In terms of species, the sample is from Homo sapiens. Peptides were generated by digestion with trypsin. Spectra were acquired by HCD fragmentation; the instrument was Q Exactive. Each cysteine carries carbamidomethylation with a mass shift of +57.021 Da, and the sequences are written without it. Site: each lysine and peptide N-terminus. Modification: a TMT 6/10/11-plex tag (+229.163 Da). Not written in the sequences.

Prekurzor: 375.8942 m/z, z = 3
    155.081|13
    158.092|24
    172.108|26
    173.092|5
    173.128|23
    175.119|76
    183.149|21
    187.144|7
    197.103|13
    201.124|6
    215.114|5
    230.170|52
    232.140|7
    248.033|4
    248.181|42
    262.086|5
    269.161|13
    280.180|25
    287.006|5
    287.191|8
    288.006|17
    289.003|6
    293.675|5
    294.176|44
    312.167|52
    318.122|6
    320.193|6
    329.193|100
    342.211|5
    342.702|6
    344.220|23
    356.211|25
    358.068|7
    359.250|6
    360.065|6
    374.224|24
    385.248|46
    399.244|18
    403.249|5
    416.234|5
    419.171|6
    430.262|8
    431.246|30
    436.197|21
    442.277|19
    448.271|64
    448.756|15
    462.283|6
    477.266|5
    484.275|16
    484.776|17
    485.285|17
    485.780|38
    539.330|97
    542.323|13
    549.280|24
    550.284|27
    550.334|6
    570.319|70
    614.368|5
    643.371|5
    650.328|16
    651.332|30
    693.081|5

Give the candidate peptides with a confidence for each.
GSGRPLPGR
Conf.: 0.99

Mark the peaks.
{"155.081": "int PG", "158.092": "y1-NH3", "175.119": "y1", "215.114": "y2-NH3", "230.170": "cleaved tag", "232.140": "y2", "287.191": "b1", "294.176": "b4++", "312.167": "y3-NH3", "329.193": "y3", "342.702": "b5++", "356.211": "b2-H2O", "374.224": "b2", "399.244": "b6++", "403.249": "a3", "431.246": "b3", "442.277": "y4", "539.330": "y5", "570.319": "b4-NH3"}

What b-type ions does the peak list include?
b1, b2, b3, b4, b5 and b6.